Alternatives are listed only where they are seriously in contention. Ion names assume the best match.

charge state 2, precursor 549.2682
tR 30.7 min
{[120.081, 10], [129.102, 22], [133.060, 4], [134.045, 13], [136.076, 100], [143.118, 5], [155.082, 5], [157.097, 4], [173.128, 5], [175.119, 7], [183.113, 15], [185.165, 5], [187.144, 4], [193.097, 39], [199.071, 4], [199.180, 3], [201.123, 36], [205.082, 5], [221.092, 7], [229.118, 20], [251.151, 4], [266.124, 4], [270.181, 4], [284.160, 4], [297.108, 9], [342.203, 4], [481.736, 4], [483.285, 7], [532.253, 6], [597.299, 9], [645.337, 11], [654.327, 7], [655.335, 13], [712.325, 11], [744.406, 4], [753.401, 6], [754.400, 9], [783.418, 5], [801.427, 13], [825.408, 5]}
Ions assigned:
m/z 134.05: y1
m/z 297.11: y2
m/z 532.25: b5
m/z 645.34: b6
m/z 744.41: b7
m/z 801.43: b8
m/z 783.42: b8-H2O
m/z 270.18: int. LVG
m/z 136.08: Imm-Y
Proposed sequence: KGMNTLVGYD, 99%
PTMs: none | Molecular formula: C47H76N12O16S | Share of listed intensity explained: 37% | Cleavages seen: 5 of 9 | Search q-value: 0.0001 | Protein: Cytochrome c oxidase subunit 5A, mitochondrial (Cox5a, P12787) | Protein positions: 68-77 | Taxon: Mus musculus | Measured neutral mass: 1096.522 Da

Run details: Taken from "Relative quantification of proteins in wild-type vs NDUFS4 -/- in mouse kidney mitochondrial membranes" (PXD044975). The sample analysed here came from Mus musculus. Kidney mitochondrial membranes (20 µg) digested with trypsin in 0.5% deoxycholate for 48 h; deoxycholate removed by ethyl acetate extraction; nano C18 reverse-phase LC, 84 min gradient; Q Exactive Plus, HCD top-10 DDA, label-free. Sample conditions: material: kidney mitochondrial membranes; genotype: Ndufs4 knockout (-/-); health: Leigh syndrome model; time: age 4-5 weeks. Protease for the digest: trypsin. These are HCD spectra.